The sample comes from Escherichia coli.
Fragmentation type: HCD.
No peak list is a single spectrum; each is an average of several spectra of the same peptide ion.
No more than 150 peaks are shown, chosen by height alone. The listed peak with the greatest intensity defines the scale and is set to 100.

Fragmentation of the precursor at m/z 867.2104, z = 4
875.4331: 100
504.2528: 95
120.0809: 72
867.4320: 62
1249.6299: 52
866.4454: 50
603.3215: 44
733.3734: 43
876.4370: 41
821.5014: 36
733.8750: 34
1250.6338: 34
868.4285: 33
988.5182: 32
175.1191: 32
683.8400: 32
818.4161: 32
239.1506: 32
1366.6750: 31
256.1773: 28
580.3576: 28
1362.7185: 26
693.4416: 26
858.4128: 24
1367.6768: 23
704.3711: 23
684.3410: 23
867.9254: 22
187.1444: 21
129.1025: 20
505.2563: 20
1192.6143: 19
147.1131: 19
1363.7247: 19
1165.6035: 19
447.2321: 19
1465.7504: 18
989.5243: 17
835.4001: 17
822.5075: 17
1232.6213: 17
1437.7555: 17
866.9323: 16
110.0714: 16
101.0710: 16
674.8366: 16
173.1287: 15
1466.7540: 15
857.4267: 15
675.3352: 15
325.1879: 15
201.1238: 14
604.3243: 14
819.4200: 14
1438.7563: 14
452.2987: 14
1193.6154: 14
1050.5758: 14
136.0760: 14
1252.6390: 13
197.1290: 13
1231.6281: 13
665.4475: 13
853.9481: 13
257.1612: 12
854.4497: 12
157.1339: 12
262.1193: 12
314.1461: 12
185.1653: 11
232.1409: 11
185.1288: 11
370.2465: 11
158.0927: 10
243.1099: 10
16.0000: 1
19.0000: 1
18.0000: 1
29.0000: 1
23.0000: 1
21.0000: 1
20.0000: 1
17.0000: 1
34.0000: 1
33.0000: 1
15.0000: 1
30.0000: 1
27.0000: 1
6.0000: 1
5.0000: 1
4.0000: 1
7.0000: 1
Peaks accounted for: y1 +R at 175.1191 | y2 +G at 232.1409 | y5 +GGT at 447.2321 | y6 +G at 504.2528 | y7 +V at 603.3215 | y8 +T at 704.3711 | y9 +N at 818.4161 | y10 +G at 875.4331 | y11 +L at 988.5182 | y13 +GF at 1192.6143 | y14 +G at 1249.6299 | y15 +L at 1362.7185 | b2 +VR at 256.1773 | b4 +PV at 452.2987 | b5 +Q at 580.3576 | b6 +I at 693.4416 | b7 +Q at 821.5014 | b10 +GGD at 1050.5758 | b11 +D at 1165.6035 | b12 +S at 1252.6390 | b13 +N at 1366.6750 | b13²⁺ at 683.8400 | b14 +V at 1465.7504 | b14²⁺ at 733.3734 | b17²⁺ +IGA at 853.9481 | y1-NH3 at 158.0927 | y10-H2O at 857.4267 | y10-NH3 at 858.4128 | y14-H2O at 1231.6281 | b2-NH3 at 239.1506 | b2-NH3²⁺ at 120.0809 | b13-H2O²⁺ at 674.8366 | a6 at 665.4475 | a14 at 1437.7555 | int. AI-CO at 157.1339 | int. TV-CO at 173.1287 | int. AI at 185.1288 | int. PV at 197.1290 | int. TV at 201.1238 | int. QGG at 243.1099 | int. GGF at 262.1193 | int. PVQ at 325.1879 | immonium Q at 101.0710 | y6+i at 505.2563 | y7+i at 604.3243 | b13-H2O²⁺+i at 675.3352 | b13²⁺+i at 684.3410 | b14²⁺+i at 733.8750 | y9+i at 819.4200 | b7+i at 822.5075 | b17²⁺+i at 854.4497 | y10+i at 876.4370 | y11+i at 989.5243 | y13+i at 1193.6154 | y14-H2O+i at 1232.6213 | y14+i at 1250.6338 | y15+i at 1363.7247 | b13+i at 1367.6768 | a14+i at 1438.7563 | b14+i at 1466.7540
Peptide call: VRPVQIQGGDDSNVIGAIGGAVLGGFLGNTVGGGTGR
Chance of being right: 99%
Molecular formula: C148H245N47O49; Calculated mass: 3464.8124 Da; Backbone bonds with an ion: 23 of 36